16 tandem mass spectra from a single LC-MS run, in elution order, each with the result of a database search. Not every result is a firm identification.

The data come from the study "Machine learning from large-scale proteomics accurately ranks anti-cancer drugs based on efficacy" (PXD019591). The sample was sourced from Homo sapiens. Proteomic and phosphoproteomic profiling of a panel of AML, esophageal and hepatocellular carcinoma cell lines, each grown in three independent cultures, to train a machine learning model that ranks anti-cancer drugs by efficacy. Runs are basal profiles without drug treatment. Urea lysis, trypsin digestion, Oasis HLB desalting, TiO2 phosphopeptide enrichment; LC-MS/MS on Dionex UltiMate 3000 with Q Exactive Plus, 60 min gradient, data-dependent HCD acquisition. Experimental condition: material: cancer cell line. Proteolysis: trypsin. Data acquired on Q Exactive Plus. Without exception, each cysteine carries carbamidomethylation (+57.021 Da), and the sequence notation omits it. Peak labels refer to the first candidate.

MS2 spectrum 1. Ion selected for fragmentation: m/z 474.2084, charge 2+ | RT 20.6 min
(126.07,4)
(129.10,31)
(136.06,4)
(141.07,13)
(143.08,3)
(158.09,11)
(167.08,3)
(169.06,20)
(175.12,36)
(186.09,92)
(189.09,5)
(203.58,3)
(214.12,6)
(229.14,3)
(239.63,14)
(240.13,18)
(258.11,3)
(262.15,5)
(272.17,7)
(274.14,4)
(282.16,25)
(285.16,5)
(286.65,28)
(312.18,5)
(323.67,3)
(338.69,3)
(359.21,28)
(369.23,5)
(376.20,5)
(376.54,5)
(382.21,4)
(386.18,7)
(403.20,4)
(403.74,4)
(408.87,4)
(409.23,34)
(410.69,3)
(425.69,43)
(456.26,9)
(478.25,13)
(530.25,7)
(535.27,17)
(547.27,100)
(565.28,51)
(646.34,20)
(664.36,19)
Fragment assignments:
mz,ion
158.09,a2+
169.06,b2-NH3+
175.12,y1+
186.09,b2+
214.12,int. NV
239.63,y4-H3PO4++
285.16,b3+
312.18,y2+
409.23,y3+
478.25,y4-H3PO4+
565.28,y5-H3PO4+
664.36,y6-H3PO4+
Match: ANVSS(ph)PHR [0.98]
PTMs: phosphorylation on S5; Theoretical neutral mass: 946.4022 Da; Observed mass: 946.402 Da

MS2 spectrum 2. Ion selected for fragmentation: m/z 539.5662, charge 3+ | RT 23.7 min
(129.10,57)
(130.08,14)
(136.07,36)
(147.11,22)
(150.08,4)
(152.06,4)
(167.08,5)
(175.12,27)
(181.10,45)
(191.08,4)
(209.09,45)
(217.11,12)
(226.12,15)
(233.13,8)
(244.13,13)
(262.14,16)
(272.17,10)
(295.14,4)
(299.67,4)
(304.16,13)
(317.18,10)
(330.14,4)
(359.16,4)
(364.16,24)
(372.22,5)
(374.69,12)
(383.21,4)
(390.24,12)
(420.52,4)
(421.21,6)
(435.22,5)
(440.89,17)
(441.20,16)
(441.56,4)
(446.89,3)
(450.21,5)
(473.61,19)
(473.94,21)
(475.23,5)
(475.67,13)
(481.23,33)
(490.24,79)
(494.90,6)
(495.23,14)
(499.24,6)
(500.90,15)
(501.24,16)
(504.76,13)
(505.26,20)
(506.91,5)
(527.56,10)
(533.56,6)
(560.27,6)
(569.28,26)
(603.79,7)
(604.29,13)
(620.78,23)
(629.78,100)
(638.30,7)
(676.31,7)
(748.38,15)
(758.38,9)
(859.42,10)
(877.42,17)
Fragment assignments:
mz,ion
129.10,y1-H2O+
130.08,y1-NH3+
147.11,y1+
209.09,b2-NH3+
226.12,b2+
244.13,y2-H2O+
262.14,y2+
295.14,b3-H2O+
317.18,y5++
359.16,int. DKD
372.22,y3-H2O+
374.69,y6++
390.24,y3+
505.26,y4+
506.91,prec-H3PO4+++
533.56,prec-H2O+++
560.27,y9-H2O++
569.28,y9++
603.79,y10-H3PO4++
748.38,y6+
859.42,y7-H2O+
877.42,y7+
Match: QPSS(ph)PYEDKDKDK [0.95]; else QPS(ph)SPYEDKDKDK [0.05]
Localization is not certain.
PTMs: phosphorylation on S4; Theoretical neutral mass: 1615.6767 Da; Observed mass: 1615.677 Da

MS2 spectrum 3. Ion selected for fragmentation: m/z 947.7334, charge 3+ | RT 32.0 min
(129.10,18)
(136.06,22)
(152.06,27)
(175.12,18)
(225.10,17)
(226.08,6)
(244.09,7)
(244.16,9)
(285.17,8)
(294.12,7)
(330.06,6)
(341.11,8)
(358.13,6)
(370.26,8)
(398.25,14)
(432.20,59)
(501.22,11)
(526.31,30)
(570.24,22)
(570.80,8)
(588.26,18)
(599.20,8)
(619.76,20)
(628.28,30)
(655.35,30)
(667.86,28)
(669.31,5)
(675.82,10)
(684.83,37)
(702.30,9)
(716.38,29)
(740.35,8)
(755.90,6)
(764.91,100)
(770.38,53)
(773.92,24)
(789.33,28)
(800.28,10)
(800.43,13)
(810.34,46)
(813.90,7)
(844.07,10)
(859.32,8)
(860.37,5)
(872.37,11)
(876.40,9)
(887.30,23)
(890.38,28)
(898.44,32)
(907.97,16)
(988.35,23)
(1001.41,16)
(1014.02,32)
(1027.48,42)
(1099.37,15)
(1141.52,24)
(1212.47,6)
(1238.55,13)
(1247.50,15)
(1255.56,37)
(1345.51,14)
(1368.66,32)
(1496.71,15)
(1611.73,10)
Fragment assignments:
mz,ion
175.12,y1+
244.09,int. DQ
285.17,b2+
358.13,int. ENN
370.26,a3+
398.25,b3+
432.20,y3+
501.22,y4-H3PO4+
526.31,b4+
588.26,y5-H3PO4+
599.20,y4+
619.76,b10-NH3++
628.28,b10++
655.35,b5+
675.82,b11-H2O++
684.83,b11++
702.30,y6-H3PO4+
740.35,b12-NH3++
770.38,b6+
789.33,y7-H3PO4+
800.28,y6+
887.30,y7+
890.38,y8-H3PO4+
898.44,b7+
988.35,y8+
1027.48,b8+
1099.37,y9-NH3+
1141.52,b9+
1238.55,b10-NH3+
1247.50,y11-H3PO4+
1255.56,b10+
1368.66,b11+
1496.71,b12+
1611.73,b13+
Match: RQLQEDQENNLQDNQTSNSS(ph)PCR [0.99]
PTMs: phosphorylation on S20; Theoretical neutral mass: 2840.1781 Da; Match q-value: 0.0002; Observed mass: 2840.178 Da

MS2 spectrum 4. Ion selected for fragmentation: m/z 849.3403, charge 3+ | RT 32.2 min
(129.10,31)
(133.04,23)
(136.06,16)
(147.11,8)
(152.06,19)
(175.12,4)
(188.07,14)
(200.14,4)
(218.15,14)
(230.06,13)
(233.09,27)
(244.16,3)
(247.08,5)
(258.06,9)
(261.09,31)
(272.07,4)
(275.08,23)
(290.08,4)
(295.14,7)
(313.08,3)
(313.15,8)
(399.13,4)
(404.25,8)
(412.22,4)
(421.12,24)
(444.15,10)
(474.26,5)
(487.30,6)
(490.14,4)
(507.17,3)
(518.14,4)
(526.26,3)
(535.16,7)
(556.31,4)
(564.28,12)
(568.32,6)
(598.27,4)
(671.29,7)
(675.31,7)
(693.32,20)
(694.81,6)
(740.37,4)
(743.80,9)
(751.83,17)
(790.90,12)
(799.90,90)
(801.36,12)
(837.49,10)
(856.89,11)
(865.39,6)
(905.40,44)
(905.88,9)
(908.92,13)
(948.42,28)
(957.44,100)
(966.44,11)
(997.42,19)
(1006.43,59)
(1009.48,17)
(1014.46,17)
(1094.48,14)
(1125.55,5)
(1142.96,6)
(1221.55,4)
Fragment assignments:
mz,ion
129.10,y1-H2O+
133.04,imm. C(cam)
147.11,y1+
200.14,y2-H2O+
218.15,y2+
233.09,a2+
247.08,int. CN-CO
261.09,b2+
272.07,int. EC-H2O
275.08,int. CN
290.08,int. EC
295.14,int. PSQ-H2O
313.15,int. PSQ
404.25,y4+
412.22,int. PSQV
421.12,b3+
507.17,a4+
518.14,b4-NH3+
526.26,int. PSQVN
535.16,b4+
564.28,y5+
675.31,y6-H2O+
693.32,y6+
694.81,y13-H3PO4++
743.80,y13++
751.83,y14-H3PO4++
801.36,y15-H3PO4++
865.39,y16-H3PO4++
905.40,y8+
908.92,y17-H3PO4++
957.44,y18-H3PO4++
997.42,y18-H2O++
1006.43,y18++
1014.46,y19-H3PO4++
1094.48,y20-H3PO4++
Match: MECNPSQVNGSRNS(ph)PDECSVAK [0.80]; else MECNPSQVNGS(ph)RNSPDECSVAK [0.20]
Localization is not certain.
Observed mass: 2544.999 Da

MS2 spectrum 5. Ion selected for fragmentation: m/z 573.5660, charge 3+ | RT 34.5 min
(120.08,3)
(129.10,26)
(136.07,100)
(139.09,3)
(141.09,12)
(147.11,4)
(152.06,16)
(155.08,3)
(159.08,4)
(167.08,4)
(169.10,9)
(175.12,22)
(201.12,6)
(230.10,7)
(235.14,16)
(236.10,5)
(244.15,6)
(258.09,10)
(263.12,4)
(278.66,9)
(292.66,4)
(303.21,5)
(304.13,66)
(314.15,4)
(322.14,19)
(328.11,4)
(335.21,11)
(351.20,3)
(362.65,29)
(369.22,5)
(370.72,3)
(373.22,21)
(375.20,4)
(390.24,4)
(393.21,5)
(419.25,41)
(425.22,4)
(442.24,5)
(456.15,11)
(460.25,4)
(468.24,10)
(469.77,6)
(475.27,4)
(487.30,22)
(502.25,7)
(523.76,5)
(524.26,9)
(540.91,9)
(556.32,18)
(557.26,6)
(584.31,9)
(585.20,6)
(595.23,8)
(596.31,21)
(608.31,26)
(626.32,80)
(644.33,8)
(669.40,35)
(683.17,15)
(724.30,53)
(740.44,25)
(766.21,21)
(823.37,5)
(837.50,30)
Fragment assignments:
mz,ion
175.12,y1+
230.10,a2+
244.15,y4++
258.09,b2+
278.66,y5-H3PO4++
303.21,y2+
335.21,y6-H3PO4++
370.72,y7-H3PO4++
373.22,y3-NH3+
390.24,y3+
419.25,y8-H3PO4++
456.15,b4-H3PO4+
468.24,y8++
469.77,y9-H3PO4++
487.30,y4+
540.91,prec-H3PO4+++
556.32,y5-H3PO4+
585.20,b5-H3PO4+
669.40,y6-H3PO4+
683.17,b5+
740.44,y7-H3PO4+
766.21,b6-H2O+
837.50,y8-H3PO4+
Match: PCS(ph)EETPAIS(ph)PSKR [0.99]
PTMs: phosphorylation on S3 and phosphorylation on S10; Theoretical neutral mass: 1717.6784 Da; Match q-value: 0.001; Observed mass: 1717.676 Da

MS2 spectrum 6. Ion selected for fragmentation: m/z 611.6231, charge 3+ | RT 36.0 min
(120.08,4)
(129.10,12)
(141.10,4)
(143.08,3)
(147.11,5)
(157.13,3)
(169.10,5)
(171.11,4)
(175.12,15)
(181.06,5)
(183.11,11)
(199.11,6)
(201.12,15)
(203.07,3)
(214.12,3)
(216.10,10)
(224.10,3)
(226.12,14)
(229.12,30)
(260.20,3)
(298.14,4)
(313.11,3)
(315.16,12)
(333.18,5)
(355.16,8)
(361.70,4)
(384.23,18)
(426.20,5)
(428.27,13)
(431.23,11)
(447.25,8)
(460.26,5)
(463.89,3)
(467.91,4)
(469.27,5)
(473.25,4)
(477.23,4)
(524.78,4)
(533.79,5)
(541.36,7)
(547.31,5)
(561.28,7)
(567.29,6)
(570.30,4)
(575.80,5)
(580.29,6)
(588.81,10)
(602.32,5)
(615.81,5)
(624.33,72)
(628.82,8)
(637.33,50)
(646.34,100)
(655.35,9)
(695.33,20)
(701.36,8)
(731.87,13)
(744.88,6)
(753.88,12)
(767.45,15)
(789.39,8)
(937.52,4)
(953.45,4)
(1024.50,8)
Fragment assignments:
mz,ion
175.12,y1+
201.12,a2+
229.12,b2+
355.16,int. PQE
384.23,y6++
426.20,b4-H2O+
428.27,y3+
469.27,y8-H3PO4++
533.79,y9-H3PO4++
541.36,y4+
646.34,y11-H3PO4++
695.33,y11++
753.88,y13-H3PO4++
767.45,y6+
937.52,y8-H3PO4+
Match: LDSQPQETS(ph)PELPRR [0.85]; else LDSQPQET(ph)SPELPRR [0.10]
Localization is not certain.
PTMs: phosphorylation on S9; Theoretical neutral mass: 1831.8466 Da; Observed mass: 1831.847 Da

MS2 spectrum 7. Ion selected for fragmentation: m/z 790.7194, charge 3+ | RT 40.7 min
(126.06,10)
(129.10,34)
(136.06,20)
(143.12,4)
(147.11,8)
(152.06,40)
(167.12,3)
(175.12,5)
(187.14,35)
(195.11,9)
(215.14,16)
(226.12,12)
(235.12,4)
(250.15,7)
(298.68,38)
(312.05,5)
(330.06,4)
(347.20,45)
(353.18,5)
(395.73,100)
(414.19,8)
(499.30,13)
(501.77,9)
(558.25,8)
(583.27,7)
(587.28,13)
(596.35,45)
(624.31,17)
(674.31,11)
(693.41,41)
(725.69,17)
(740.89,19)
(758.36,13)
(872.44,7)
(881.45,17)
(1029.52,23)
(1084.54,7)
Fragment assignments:
mz,ion
167.12,int. PP-CO
175.12,y1+
187.14,a2+
195.11,int. PP
215.14,b2+
250.15,y5++
298.68,y6++
347.20,y7++
395.73,y8++
499.30,y5+
596.35,y6+
693.41,y7+
1029.52,y21-H3PO4++
Match: TLSS(ph)PSNRPSGETSVPPPPAVGR [0.40]; else TLSSPSNRPSGETS(ph)VPPPPAVGR [0.15]; else TLS(ph)SPSNRPSGETSVPPPPAVGR [0.10]; else TLSSPSNRPSGET(ph)SVPPPPAVGR [0.10]
Localization is not certain.
Observed mass: 2369.136 Da

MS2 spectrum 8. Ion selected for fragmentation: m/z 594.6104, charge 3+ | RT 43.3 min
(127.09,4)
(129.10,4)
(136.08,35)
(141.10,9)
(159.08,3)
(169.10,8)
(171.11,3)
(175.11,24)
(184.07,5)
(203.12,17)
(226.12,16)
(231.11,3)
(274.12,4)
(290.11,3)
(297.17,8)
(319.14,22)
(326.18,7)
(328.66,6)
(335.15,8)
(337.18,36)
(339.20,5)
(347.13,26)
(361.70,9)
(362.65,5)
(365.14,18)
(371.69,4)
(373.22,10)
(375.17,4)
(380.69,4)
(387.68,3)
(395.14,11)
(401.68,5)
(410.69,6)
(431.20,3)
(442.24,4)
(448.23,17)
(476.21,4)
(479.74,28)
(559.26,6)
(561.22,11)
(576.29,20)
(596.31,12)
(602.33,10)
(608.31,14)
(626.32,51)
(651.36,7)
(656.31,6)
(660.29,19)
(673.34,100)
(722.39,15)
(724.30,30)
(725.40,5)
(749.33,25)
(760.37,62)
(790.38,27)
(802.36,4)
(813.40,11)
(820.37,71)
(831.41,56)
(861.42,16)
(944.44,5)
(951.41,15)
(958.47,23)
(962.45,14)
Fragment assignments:
mz,ion
159.08,int. AS
171.11,int. VA
226.12,int. PQ
274.12,int. LC
290.11,b5++
297.17,b3-H3PO4+
326.18,b7-H3PO4++
328.66,y5-NH3++
335.15,y2+
337.18,y5++
339.20,int. PQL
361.70,b8-H3PO4++
371.69,y6-H2O++
375.17,b7++
380.69,y6++
395.14,b3+
401.68,b8-H2O++
410.69,b8++
431.20,y3-NH3+
448.23,y3+
476.21,b9++
559.26,y4-NH3+
561.22,b5-H2O+
576.29,y4+
651.36,b7-H3PO4+
656.31,y5-NH3+
660.29,b6-H2O+
673.34,y5+
722.39,b8-H3PO4+
749.33,b7+
760.37,y6+
802.36,b8-H2O+
813.40,y7-H2O+
820.37,b8+
831.41,y7+
944.44,y8-H2O+
951.41,b9+
962.45,y8+
Match: ARS(ph)PSVAAMASPQLCR [0.99]
PTMs: phosphorylation on S3; Theoretical neutral mass: 1780.8114 Da; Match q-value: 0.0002; Observed mass: 1780.809 Da
Probable co-eluting peptide: MVPAGMGAGLER, 2+, precursor 594.80. Ions: b2+ 231.11, y6+ 602.33, y8+ 790.38, y9+ 861.42, y10+ 958.47

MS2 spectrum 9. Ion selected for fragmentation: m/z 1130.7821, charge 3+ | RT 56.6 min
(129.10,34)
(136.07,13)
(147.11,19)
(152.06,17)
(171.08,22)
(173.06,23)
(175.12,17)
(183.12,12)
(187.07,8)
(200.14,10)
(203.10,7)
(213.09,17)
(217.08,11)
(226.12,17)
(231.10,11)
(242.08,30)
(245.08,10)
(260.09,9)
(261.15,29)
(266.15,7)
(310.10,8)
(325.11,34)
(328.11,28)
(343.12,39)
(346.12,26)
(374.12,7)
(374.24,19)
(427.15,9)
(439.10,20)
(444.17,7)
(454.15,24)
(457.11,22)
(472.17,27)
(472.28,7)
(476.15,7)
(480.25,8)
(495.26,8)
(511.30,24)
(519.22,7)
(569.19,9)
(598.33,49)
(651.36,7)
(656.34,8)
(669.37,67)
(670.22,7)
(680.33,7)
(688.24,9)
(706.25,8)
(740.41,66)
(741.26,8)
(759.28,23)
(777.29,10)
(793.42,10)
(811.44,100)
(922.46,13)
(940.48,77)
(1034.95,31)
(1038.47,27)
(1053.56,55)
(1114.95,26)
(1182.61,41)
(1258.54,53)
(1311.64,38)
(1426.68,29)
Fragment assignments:
mz,ion
129.10,y1-H2O+
147.11,y1+
173.06,b2+
187.07,int. GE
203.10,int. TE-CO
213.09,int. TE-H2O
217.08,int. DT
231.10,int. TE
242.08,b3-H2O+
245.08,int. ED
260.09,b3+
261.15,y2+
328.11,int. TED-H2O
343.12,b4-H2O+
346.12,int. TED
374.12,int. EED
374.24,y3+
472.17,b5-H2O+
476.15,int. CGEE
511.30,y4+
598.33,y5+
651.36,y6-H2O+
656.34,y12++
669.37,y6+
688.24,b7-H2O+
706.25,b7+
740.41,y7+
759.28,b8-H2O+
777.29,b8+
793.42,y8-H2O+
811.44,y8+
922.46,y9-H2O+
940.48,y9+
1034.95,y19-H3PO4++
1053.56,y10+
1114.95,y20-H3PO4++
1182.61,y11+
1258.54,y23-H3PO4++
1311.64,y12+
1426.68,y13+
Match: DGSTEDTASSLCGEEDT(ph)EDEELEAAASHLNK [0.95]
PTMs: phosphorylation on T17; Theoretical neutral mass: 3389.3250 Da; Observed mass: 3389.324 Da

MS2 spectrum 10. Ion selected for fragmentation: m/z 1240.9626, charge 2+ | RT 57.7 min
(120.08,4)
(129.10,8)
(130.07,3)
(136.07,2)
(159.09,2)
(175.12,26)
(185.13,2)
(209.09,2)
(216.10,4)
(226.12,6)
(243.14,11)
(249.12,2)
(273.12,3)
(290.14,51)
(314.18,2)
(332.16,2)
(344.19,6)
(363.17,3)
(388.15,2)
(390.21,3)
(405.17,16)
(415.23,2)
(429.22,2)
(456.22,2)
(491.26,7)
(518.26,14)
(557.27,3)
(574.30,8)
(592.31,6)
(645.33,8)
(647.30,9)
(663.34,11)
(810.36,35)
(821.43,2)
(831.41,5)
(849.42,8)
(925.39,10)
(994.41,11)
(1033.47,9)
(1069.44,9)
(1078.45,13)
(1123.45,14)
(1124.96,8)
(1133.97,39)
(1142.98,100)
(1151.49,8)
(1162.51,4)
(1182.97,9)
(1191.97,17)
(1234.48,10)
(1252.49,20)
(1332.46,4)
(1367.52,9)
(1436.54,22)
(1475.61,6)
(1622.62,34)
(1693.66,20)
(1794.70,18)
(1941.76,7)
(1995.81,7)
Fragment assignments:
mz,ion
120.08,imm. F
175.12,y1+
216.10,int. NT
226.12,b2-NH3+
243.14,b2+
249.12,int. TF
273.12,y2-NH3+
290.14,y2+
344.19,b3+
363.17,int. NTF
388.15,y3-NH3+
405.17,y3+
491.26,b4+
518.26,y4+
574.30,b5-H2O+
592.31,b5+
645.33,b6-H2O+
647.30,y5+
663.34,b6+
810.36,y6+
821.43,a7+
831.41,b7-H2O+
849.42,b7+
925.39,y7+
994.41,y8-H3PO4+
1033.47,b9-H3PO4+
1123.45,y9-H3PO4+
1162.51,b10-H3PO4+
1191.97,prec-H3PO4++
1252.49,y10-H3PO4+
1332.46,y10-H2O+
1367.52,y11-H3PO4+
Match: KNTFTAWS(ph)DEES(ph)DYEIDDR [0.99]
PTMs: phosphorylation on S8 and phosphorylation on S12; Theoretical neutral mass: 2479.9094 Da; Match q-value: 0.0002; Observed mass: 2479.911 Da

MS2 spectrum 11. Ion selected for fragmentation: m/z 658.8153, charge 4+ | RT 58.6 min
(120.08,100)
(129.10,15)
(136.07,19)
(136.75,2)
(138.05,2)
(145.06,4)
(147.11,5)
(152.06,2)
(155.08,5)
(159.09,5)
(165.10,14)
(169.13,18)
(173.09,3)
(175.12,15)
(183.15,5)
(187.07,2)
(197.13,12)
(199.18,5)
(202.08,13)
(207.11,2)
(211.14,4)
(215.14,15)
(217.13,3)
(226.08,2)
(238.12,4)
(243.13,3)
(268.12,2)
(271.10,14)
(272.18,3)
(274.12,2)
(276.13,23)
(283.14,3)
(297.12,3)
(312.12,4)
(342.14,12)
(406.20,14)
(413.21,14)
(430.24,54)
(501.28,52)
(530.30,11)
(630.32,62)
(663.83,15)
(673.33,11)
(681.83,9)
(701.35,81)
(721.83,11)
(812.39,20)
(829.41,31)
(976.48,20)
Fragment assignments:
mz,ion
120.08,imm. F
169.13,int. PV-CO
175.12,y1+
183.15,int. PL-CO
197.13,int. PV
202.08,b2+
211.14,int. PL
271.10,b3-H2O+
276.13,int. FQ
342.14,b4-H2O+
406.20,y8-H2O++
413.21,y4-NH3+
430.24,y4+
501.28,y5+
630.32,y6+
681.83,b14-H3PO4++
701.35,y7+
721.83,b14-H2O++
812.39,y8-NH3+
829.41,y8+
976.48,y9+
Match: SNSAPLIHGLSDTS(ph)PVFQAEAPSAR [0.35]; else SNS(ph)APLIHGLSDTSPVFQAEAPSAR [0.30]; else SNSAPLIHGLS(ph)DTSPVFQAEAPSAR [0.15]; else SNSAPLIHGLSDT(ph)SPVFQAEAPSAR [0.05]
Localization is not certain.
Observed mass: 2631.232 Da

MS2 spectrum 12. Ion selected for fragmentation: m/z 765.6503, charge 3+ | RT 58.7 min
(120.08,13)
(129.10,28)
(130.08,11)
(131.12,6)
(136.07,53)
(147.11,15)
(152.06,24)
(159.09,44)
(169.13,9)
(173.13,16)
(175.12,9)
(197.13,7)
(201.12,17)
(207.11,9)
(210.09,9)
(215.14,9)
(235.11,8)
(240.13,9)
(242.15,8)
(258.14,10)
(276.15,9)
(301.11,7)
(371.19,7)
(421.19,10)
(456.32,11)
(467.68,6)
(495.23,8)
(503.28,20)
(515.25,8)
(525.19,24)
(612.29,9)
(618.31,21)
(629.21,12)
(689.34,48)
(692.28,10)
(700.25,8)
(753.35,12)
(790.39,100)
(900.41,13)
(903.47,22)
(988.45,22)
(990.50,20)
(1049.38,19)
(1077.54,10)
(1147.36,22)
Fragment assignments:
mz,ion
129.10,y1-H2O+
130.08,y1-NH3+
147.11,y1+
159.09,imm. W
173.13,int. SL-CO
197.13,int. LT-H2O
201.12,int. SL
207.11,a2+
215.14,int. LT
235.11,b2+
258.14,y2-H2O+
276.15,y2+
301.11,int. ADN
421.19,b3+
503.28,y4+
618.31,y5+
689.34,y6+
790.39,y7+
903.47,y8+
990.50,y9+
1049.38,b9-H3PO4+
1077.54,y10+
1147.36,b9+
Match: YAWAS(ph)EEDDASSLTADNLEK [0.99]
PTMs: phosphorylation on S5; Theoretical neutral mass: 2293.9264 Da; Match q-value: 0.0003; Observed mass: 2293.929 Da

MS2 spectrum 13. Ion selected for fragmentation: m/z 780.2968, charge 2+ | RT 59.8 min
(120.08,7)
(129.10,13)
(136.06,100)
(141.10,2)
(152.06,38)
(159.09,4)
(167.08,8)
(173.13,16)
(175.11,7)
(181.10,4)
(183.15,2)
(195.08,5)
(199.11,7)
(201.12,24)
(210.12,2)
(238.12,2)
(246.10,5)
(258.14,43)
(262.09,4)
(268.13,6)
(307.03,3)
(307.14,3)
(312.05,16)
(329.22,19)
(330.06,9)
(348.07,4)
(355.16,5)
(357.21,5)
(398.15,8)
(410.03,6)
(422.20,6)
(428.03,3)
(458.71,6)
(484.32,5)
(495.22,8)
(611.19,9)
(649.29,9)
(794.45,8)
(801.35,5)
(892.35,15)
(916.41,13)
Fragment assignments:
mz,ion
173.13,a2+
199.11,y2-H3PO4+
201.12,b2+
258.14,b3+
329.22,a4+
355.16,int. PAGE
357.21,b4+
611.19,y5+
Match: SLGVPAGEAS(ph)PGCT(ph)P [0.90]
PTMs: phosphorylation on S10 and phosphorylation on T14; Theoretical neutral mass: 1558.5776 Da; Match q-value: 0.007; Observed mass: 1558.579 Da

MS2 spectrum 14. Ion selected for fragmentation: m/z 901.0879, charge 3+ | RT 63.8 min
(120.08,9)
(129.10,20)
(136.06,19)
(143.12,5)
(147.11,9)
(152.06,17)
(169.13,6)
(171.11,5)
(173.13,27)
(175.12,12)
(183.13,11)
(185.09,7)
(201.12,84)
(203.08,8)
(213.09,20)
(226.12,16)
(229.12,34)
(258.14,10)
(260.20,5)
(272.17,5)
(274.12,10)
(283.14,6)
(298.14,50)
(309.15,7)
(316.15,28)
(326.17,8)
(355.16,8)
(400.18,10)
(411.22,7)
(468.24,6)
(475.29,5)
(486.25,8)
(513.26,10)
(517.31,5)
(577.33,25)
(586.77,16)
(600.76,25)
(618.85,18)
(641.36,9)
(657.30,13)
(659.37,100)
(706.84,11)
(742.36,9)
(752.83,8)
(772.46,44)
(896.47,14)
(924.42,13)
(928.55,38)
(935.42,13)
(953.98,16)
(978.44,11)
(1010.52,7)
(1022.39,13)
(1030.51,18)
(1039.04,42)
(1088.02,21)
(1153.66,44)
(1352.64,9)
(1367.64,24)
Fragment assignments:
mz,ion
129.10,y1-H2O+
143.12,int. LG-CO
147.11,y1+
171.11,int. LG
185.09,int. PS
201.12,a2+
226.12,int. PQ
229.12,b2+
258.14,int. SLG
260.20,y2+
283.14,int. PQG
298.14,b3-H2O+
316.15,b3+
400.18,int. PSSQ
411.22,b4-H2O+
468.24,b5-H2O+
475.29,y4+
486.25,b5+
513.26,int. PSSQL
577.33,y11++
618.85,y12-H3PO4++
641.36,y6-H2O+
659.37,y6+
772.46,y7+
928.55,y9+
1088.02,y20-H3PO4++
1153.66,y11+
Match: DLSLGLDDS(ph)RTNT(ph)PQGVLPSSQLK [0.70]; else DLSLGLDDSRT(ph)NT(ph)PQGVLPSSQLK [0.25]
Localization is not certain.
Observed mass: 2700.242 Da

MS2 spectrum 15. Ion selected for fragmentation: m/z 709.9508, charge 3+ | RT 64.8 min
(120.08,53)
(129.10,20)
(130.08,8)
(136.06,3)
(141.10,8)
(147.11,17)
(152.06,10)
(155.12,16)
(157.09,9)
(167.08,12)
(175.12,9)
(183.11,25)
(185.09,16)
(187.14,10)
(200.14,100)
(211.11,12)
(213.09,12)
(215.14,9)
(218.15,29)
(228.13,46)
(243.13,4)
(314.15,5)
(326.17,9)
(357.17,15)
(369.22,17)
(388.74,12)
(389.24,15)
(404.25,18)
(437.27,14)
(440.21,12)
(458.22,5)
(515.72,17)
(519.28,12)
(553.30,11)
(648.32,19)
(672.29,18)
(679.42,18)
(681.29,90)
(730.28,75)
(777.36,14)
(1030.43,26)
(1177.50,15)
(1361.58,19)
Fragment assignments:
mz,ion
120.08,imm. F
129.10,y1-H2O+
130.08,y1-NH3+
147.11,y1+
157.09,int. PS-CO
167.08,int. PS-H2O
185.09,int. PS
187.14,int. TL-CO
200.14,a2+
211.11,b2-NH3+
215.14,int. TL
218.15,y2+
228.13,b2+
243.13,int. LE
357.17,b3+
404.25,y4+
440.21,b4-H2O+
458.22,b4+
519.28,y5+
553.30,b5-H2O+
648.32,y6+
730.28,y13-H3PO4++
777.36,y7+
Match: NLETLPSFS(ph)S(ph)DEEDSVAK [0.40]; else NLETLPS(ph)FSS(ph)DEEDSVAK [0.30]; else NLETLPS(ph)FS(ph)SDEEDSVAK [0.30]
Localization is not certain.
Observed mass: 2126.831 Da

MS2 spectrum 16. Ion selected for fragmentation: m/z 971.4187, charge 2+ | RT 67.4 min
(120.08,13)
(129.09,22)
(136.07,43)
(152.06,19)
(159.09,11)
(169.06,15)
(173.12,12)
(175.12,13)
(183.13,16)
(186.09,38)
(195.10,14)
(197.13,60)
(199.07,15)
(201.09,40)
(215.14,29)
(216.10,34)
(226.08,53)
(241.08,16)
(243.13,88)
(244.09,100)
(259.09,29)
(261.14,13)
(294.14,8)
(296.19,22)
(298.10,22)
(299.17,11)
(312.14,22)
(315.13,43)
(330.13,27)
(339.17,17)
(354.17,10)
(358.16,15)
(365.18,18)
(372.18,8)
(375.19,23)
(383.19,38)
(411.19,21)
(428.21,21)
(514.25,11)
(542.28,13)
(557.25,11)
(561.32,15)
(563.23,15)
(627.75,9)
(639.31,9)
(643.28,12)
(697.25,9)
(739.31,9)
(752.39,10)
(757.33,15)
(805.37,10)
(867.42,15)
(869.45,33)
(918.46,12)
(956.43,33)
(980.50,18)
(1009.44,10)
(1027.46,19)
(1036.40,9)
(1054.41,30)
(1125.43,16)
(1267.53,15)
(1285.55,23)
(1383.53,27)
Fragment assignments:
mz,ion
197.13,b2-H3PO4+
243.13,y2-H2O+
261.14,y2+
296.19,b3-H3PO4+
299.17,int. LAN
315.13,int. ANE
330.13,int. EAE
354.17,int. EEL-H2O
358.16,y3-NH3+
372.18,int. EEL
375.19,y3+
428.21,y4-H2O+
542.28,y5-NH3+
956.43,b10-H3PO4+
1027.46,b11-H3PO4+
1036.40,b10-H2O+
1054.41,b10+
1285.55,b13-H3PO4+
1383.53,b13+
Match: IT(ph)VNGDSSAEAEELANEI [0.40]; else ITVNGDSS(ph)AEAEELANEI [0.25]; else ITVNGDS(ph)SAEAEELANEI [0.20]
Localization is not certain.
Observed mass: 1940.823 Da